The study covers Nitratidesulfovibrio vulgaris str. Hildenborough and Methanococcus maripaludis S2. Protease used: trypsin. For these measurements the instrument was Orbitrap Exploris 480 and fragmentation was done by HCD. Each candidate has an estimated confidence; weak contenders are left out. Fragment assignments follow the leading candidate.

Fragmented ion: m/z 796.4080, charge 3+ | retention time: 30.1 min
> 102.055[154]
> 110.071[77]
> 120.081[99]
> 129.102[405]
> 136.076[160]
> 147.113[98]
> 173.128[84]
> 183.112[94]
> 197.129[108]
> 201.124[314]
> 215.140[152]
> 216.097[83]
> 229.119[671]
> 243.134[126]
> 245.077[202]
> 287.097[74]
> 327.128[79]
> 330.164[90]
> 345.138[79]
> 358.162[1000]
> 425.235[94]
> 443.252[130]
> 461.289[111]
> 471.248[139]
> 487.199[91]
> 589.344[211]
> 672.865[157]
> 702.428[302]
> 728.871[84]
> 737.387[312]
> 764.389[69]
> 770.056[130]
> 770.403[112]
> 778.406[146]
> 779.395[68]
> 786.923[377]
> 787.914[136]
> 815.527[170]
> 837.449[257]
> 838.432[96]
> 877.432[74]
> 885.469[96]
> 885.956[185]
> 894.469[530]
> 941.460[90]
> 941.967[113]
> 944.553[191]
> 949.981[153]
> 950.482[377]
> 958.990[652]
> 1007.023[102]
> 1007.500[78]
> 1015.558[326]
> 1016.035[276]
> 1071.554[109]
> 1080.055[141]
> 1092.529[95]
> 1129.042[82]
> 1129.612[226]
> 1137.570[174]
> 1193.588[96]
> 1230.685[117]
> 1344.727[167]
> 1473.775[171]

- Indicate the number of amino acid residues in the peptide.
  The peptide has 21 residues.

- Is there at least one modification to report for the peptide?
  Negative.

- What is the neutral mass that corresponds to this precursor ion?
  Result 2386.202 Da; calc: (m/z − 1.00728) × 3.

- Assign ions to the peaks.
  y1 +K (147.113) | y4 +RTG (461.289) | y5 +Q (589.344) | y6 +I (702.428) | y8 +EI (944.553) | y11 +TNA (1230.685) | y12 +N (1344.727) | y12^2 (672.865) | y13 +E (1473.775) | y13^2 (737.387) | y14^2 +V (786.923) | y15^2 +T (837.449) | y16^2 +N (894.469) | y17^2 +E (958.990) | y19^2 +EI (1080.055) | y20^2 +D (1137.570) | b2 +LD (229.119) | b3 +E (358.162) | b4 +I (471.248) | y1-H2O (129.102) | y13-NH3^2 (728.871) | y14-NH3^2 (778.406) | y16-H2O^2 (885.469) | y16-NH3^2 (885.956) | y17-H2O^2 (949.981) | y17-NH3^2 (950.482) | y18-NH3^2 (1007.023) | a2 (201.124) | a3 (330.164) | a4 (443.252) | int. EI-CO (215.140) | int. NT (216.097) | int. EI (243.134) | int. DE (245.077) | Imm-E (102.055)

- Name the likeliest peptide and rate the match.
  LDEIENTVENTNAEIIQRTGK (prob. 99%)

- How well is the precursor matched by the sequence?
  Compared with the calculated m/z (796.4065), the error amounts to +1.9 ppm.

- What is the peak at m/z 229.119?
  mz=229.119; ion=b2; description=the first 2 residues (LD), charge 1+

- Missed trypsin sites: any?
  Count: 1. Location: after R18.

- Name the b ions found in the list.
  b2, b3 and b4.